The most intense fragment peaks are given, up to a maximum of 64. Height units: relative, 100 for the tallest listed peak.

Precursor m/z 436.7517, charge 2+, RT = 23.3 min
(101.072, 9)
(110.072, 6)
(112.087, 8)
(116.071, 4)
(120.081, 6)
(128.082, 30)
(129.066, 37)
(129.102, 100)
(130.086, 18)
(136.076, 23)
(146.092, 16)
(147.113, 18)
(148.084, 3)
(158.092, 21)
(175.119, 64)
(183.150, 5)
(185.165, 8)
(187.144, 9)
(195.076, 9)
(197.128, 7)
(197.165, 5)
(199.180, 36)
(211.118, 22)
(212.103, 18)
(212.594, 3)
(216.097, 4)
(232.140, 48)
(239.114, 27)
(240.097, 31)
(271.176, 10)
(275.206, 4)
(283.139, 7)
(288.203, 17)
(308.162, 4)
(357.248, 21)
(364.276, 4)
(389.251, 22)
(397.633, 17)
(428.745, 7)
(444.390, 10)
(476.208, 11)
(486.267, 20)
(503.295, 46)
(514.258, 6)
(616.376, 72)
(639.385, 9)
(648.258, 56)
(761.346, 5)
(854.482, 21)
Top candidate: QQLNTIR
Confidence: confident, 99%
PTMs: none | Molecular formula: C36H65N13O12 | Precursor error: +1.5 ppm | Explained intensity: 36% | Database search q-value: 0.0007 | Residues whose order the peaks leave open: none
Marked peaks: a1 at 101.072, Imm-R-NH3 at 112.087, y1-NH3 at 158.092, y1 at 175.119, b2-H2O at 239.114, b2-NH3 at 240.097, y2-NH3 at 271.176, y2 at 288.203, y3 at 389.251, y4-NH3 at 486.267, y4 at 503.295, y5 at 616.376

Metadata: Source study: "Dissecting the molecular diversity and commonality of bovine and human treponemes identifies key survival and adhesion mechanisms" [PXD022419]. Sample details: material: cell pellet. The sample was digested using trypsin. Recorded on Q Exactive.